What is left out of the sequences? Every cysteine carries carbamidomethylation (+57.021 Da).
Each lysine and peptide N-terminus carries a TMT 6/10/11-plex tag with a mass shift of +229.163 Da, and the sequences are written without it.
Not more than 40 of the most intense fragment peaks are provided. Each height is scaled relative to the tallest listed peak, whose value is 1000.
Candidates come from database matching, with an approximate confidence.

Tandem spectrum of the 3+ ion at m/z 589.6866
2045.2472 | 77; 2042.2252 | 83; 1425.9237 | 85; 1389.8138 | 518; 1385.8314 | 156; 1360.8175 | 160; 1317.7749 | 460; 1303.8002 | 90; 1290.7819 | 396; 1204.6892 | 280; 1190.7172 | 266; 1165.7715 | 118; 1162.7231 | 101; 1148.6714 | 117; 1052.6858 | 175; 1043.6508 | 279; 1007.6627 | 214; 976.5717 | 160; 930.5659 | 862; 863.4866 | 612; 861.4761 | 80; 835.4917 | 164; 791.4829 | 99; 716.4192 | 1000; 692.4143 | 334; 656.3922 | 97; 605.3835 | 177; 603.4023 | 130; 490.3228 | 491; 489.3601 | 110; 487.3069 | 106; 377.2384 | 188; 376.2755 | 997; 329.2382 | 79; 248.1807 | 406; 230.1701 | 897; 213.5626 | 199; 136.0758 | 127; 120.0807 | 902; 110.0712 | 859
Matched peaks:
376.2755 y1
605.3835 y3
692.4143 y4
791.4829 y5
377.2384 b1
490.3228 b2
716.4192 b4
863.4866 b5
976.5717 b6
487.3069 y2-NH3
835.4917 a5
120.0807 F immonium
230.1701 cleaved tag
Sequences that fit:
- FLPEFLVSTQK, 0.99
Modifications: only the fixed ones; Theoretical neutral mass: 1766.0384 Da; Intensity explained: 48%; Bonds covered: 8 of 10; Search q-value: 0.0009; Order not shown by the fragments: P3-E4, T9-Q10

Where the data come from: Organism(s): Homo sapiens. Recorded for this sample: material: esophageal biopsy; multiplexed: Barrett's esophagus, paired adjacent normal and non-Barrett's control biopsies. The enzyme used for digestion was trypsin. The mass spectrometer was Q Exactive HF-X. Fragment peaks have been charge-reduced to 1+ wherever their charge could be determined.